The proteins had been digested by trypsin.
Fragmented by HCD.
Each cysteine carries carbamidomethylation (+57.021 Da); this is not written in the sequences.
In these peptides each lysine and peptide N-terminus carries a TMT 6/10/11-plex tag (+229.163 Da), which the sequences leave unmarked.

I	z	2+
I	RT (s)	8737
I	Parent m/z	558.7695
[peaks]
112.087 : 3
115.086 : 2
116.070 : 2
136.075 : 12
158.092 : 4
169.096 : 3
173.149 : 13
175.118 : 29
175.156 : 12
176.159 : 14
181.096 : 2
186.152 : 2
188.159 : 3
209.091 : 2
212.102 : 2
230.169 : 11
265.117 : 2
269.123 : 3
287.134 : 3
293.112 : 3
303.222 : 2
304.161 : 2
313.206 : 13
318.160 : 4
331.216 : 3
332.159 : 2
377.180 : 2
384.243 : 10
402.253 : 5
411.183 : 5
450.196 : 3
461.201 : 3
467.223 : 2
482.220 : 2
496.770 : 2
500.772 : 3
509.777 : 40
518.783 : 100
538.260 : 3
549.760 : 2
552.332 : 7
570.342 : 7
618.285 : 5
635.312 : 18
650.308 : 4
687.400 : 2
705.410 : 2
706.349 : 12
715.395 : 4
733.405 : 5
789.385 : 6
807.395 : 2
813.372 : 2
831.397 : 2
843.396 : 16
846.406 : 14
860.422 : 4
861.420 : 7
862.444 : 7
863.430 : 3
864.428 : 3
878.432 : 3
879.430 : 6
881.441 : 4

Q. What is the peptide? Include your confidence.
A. {"T(ph)APAYER": "very strong"}

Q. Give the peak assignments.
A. [(175.12, "y1"), (304.16, "y2"), (467.22, "y3"), (538.26, "y4"), (635.31, "y5"), (318.16, "y5^2"), (706.35, "y6"), (411.18, "b1"), (482.22, "b2"), (650.31, "b4"), (813.37, "b5"), (158.09, "y1-NH3"), (287.13, "y2-NH3"), (450.20, "y3-NH3"), (618.29, "y5-NH3"), (384.24, "b2-H3PO4"), (552.33, "b4-H3PO4"), (715.40, "b5-H3PO4"), (509.78, "parent-H3PO4^2"), (549.76, "parent-H2O^2"), (332.16, "internal PAY"), (461.20, "internal PAYE"), (112.09, "R-NH3 immonium"), (136.08, "Y immonium"), (230.17, "tag ion")]

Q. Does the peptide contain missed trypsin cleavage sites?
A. Zero.

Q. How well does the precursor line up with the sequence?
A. Since the calculated m/z is 558.7680, the error works out to +2.6 ppm.

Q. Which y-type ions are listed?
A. y1, y2, y3, y4, y5 and y6.